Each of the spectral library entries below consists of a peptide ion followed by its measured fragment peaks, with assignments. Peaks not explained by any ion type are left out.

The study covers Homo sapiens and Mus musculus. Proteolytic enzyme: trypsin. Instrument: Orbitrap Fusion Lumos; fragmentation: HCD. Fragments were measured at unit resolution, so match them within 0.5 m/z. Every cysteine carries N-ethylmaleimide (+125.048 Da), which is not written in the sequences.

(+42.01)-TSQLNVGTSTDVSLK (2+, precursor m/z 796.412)
129.12(0.129) (y1-H2O), 144.14(0.127) (b1),
147.16(0.200) (y1), 213.13(0.394) (b2-H2O),
242.16(0.108) (y2-H2O), 260.21(0.131) (y2),
341.16(0.398) (b3-H2O), 347.24(0.143) (y3),
359.13(0.379) (b3), 446.34(0.115) (y4),
454.19(0.120) (b4-H2O), 472.21(0.140) (b4),
586.30(0.127) (b5), 657.34(0.108) (a6),
667.37(0.137) (b6-H2O), 685.20(0.184) (b6),
749.39(0.182) (y7), 787.52(0.245) (precursor-H2O++),
850.39(0.145) (y8), 907.47(1.000) (y9),
908.42(0.312) (y9 M+1), 1006.58(0.278) (y10),
1007.52(0.139) (y10 M+1), 1120.55(0.539) (y11),
1121.58(0.219) (y11 M+1), 1233.68(0.293) (y12),
1234.74(0.119) (y12 M+1)
P(correct): 0.90